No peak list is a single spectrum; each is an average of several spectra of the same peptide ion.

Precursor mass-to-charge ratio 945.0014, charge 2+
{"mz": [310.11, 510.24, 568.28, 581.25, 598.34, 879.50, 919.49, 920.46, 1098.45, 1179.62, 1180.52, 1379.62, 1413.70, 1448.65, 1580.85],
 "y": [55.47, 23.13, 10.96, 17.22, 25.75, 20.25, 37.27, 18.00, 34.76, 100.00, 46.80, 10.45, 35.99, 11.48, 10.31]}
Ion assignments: y2 +YK 310.11 | y4 +SL 510.24 | y5 +A 581.25 | y8 +PQL 919.49 | y10 +PY 1179.62 | y12 +PH 1413.70 | b10^2+ 598.34 | b12 +LA 1379.62 | y15-18^2+ 879.50 | b13-18 1448.65 | y8 M+1 920.46 | y10 M+1 1180.52
Likeliest peptide: ITNFPHPYPQLASLYK (90%)
Monoisotopic mass: 1887.9883 Da
Matched intensity: 88%
Bond coverage: 7 of 15
Order taken from the database: I1-F4, P5-H6, P7-Y8, P9-Q10, S13-L14, Y15-K16

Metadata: The sample derives from Zea mays. Tandem mass spectra were obtained by HCD. Fragment masses are of low resolution, good to about 0.5 m/z.